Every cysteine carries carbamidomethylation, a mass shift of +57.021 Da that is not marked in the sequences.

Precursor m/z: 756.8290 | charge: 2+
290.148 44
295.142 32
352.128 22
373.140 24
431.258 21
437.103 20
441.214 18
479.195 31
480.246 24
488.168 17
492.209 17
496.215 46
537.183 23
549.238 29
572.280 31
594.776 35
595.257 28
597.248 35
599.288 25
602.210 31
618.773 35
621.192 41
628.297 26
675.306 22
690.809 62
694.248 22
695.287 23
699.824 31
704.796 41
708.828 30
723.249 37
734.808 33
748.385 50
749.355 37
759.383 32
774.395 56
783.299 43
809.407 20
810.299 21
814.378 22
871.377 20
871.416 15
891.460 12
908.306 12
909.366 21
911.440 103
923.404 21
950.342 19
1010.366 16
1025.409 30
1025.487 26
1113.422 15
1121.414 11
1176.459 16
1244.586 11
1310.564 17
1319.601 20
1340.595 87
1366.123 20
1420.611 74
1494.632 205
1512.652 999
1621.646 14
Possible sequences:
- DGSGGNNHAVEHYR (likely, 80%)
Peak labels: 774.395 is y6+, 911.440 is y7+, 1025.487 is y8+, 1340.595 is y12+, 488.168 is b6+, 602.210 is b7+, 810.299 is b9+, 909.366 is b10+, 618.773 is y11-NH3++, 690.809 is y13-NH3++, 1512.652 is precursor+

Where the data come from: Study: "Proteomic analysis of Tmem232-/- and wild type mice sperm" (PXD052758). Organism: Mus musculus. Recorded for this sample: material: sperm from caudal epididymis; time: 8 weeks old; multiplexed genotypes: Tmem232 knockout and wild type. The enzyme used for digestion was trypsin. Which instrument? timsTOF Pro. The software merged each recognised isotope cluster into one peak at charge 1.